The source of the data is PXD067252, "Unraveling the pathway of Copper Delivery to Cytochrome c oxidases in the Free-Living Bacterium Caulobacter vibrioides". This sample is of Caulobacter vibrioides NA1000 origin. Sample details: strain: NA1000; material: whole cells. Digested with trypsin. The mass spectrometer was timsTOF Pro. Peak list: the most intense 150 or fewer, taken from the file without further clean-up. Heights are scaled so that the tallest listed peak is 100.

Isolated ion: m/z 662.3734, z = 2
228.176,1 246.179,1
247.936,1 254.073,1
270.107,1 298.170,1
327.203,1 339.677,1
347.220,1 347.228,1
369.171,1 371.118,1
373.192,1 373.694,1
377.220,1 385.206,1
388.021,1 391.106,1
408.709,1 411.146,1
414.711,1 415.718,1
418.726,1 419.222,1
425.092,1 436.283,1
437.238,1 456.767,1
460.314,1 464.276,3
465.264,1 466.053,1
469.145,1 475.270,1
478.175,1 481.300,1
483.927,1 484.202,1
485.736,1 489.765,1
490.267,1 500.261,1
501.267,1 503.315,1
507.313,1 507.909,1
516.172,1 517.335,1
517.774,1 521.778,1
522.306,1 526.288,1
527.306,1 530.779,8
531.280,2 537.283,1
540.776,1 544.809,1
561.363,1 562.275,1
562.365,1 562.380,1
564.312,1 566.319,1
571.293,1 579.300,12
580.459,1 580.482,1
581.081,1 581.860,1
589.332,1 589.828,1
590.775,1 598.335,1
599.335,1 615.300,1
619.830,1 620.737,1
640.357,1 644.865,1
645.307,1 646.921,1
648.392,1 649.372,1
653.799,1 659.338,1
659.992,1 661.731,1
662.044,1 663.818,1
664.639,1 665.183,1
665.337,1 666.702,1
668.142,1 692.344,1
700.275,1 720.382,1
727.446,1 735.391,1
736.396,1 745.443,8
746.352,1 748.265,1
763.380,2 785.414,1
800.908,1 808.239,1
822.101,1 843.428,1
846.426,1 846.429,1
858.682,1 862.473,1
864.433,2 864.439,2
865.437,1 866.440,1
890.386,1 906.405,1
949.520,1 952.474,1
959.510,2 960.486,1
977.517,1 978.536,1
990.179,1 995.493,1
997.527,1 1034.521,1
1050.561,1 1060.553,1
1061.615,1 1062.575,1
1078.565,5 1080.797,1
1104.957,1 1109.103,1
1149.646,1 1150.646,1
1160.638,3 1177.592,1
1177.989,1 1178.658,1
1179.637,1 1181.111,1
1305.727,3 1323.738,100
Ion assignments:
  246.179 y2 +VK
  347.228 y3 +T
  460.314 y4 +L
  561.363 y5 +T
  648.392 y6 +S
  745.443 y7 +P
  997.527 y9 +HD
  464.276 b4
  579.300 b5 +D
  763.380 b7 +PS
  864.433 b8 +T
  977.517 b9 +L
  1078.565 b10 +T
  727.446 y7-H2O
  490.267 y9-H2O++
  1050.561 y10-H2O
  562.275 b5-NH3
  746.352 b7-NH3
  373.192 b7-H2O++
  846.426 b8-H2O
  959.510 b9-H2O
  960.486 b9-NH3
  1060.553 b10-H2O
  530.779 b10-H2O++
  735.391 a7
  949.520 a9
  1323.738 p
  531.280 b10-H2O++ iso1
  736.396 a7 iso1
  865.437 b8 iso1
  866.440 b8 iso2
Candidates, best first:
1. RVAHDPSTLTVK: 90%
PTMs: none
Share of listed intensity explained: 76%
Taxon: Caulobacter vibrioides
Neutral mass: 1322.732 Da